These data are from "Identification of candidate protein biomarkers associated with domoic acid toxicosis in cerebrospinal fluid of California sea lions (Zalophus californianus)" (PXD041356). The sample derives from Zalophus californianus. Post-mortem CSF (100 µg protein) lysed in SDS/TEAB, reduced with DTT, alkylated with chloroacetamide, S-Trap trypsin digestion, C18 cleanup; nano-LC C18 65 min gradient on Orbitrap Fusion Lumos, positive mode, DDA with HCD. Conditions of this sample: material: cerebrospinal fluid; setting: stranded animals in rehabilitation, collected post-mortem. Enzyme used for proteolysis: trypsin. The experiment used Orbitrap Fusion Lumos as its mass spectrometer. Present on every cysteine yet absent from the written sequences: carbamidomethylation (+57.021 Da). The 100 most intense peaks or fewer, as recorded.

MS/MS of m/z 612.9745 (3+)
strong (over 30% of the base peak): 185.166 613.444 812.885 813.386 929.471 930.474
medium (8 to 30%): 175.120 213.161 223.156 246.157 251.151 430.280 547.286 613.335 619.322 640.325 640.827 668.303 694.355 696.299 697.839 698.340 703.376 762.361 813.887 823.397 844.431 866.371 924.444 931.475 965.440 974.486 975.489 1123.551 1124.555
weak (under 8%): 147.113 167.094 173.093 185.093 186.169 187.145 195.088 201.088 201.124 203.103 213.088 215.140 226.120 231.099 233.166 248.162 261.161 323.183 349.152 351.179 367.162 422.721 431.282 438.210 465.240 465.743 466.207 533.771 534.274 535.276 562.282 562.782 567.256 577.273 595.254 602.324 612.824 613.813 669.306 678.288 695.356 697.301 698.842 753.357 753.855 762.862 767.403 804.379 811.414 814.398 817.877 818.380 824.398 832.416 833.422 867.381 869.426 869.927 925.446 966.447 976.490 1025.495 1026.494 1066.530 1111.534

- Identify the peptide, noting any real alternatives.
  VLTEDGVGHPETGDAIAR
Probability correct: 0.99
Lower-ranked matches: none close

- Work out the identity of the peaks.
  internal-GH-CO (167.094), y1 (175.120), a2 (185.166), a2 M+1 (186.169), internal-LT-CO (187.145), internal-GH (195.088), internal-TE-CO (203.103), internal-TE-H2O (213.088), b2 (213.161), internal-LT (215.140), internal-TE (231.099), y2 (246.157), internal-GVGH (351.179), y4 (430.280), y4 M+1 (431.282), y9(2+) (465.240), y9(2+) M+1 (465.743), y10(2+) (533.771), y10(2+) M+1 (534.274), y11(2+) (562.282), y11(2+) M+1 (562.782), y6 (602.324), y13(2+) (640.325), y13(2+) M+1 (640.827), y14(2+) (697.839), y14(2+) M+1 (698.340), y14(2+) M+2 (698.842), y7 (703.376), y15-H2O(2+) (753.357), y15-H2O(2+) M+1 (753.855), y15(2+) (762.361), y15(2+) M+1 (762.862), y16-NH3(2+) (804.379), y16(2+) (812.885), y16(2+) M+1 (813.386), y16(2+) M+2 (813.887), y8 (832.416), y8 M+1 (833.422), y17(2+) (869.426), y17(2+) M+1 (869.927), y9 (929.471), y9 M+1 (930.474), y9 M+2 (931.475), y10 (1066.530), y11 (1123.551), y11 M+1 (1124.555)

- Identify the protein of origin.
  Farnesyl pyrophosphate synthase (FDPS, A0A6J2EBL8), residues 94 to 111.

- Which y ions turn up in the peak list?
  y1, y2, y4, y6, y7, y8, y9, y10, y11, y13, y14, y15, y16 and y17.

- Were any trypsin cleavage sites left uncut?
  No, none.

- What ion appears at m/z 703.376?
  You are looking at y7 at m/z 703.376, which corresponds to the last 7 residues (TGDAIAR), charge 1+.